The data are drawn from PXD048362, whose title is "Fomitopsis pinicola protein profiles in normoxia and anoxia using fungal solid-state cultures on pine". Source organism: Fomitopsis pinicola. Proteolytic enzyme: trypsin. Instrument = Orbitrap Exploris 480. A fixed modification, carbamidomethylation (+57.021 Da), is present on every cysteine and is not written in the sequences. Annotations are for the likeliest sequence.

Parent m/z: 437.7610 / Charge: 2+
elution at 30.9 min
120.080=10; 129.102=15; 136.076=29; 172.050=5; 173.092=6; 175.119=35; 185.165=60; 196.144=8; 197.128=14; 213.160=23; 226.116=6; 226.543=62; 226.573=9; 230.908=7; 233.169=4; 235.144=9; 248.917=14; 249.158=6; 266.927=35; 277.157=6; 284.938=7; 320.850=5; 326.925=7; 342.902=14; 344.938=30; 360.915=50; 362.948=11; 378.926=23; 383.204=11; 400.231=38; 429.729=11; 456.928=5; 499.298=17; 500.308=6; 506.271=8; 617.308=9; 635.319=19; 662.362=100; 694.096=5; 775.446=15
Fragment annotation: 175.119: y1 +R | 400.231: y3 +PQ | 499.298: y4 +V | 662.362: y5 +Y | 775.446: y6 +L | 213.160: b2 +VL | 383.204: y3-NH3 | 185.165: a2 | 197.128: int VP | 249.158: int LY-CO | 277.157: int LY | 136.076: imm. Y
Best match: VLYVPQR, 99%
Formula: C41H67N11O10 | Theoretical neutral mass: 873.5072 Da | Precursor mass error: +0.2 ppm | Precursor neutral mass: 873.507 Da | Order not fixed by the main ion series: P5-Q6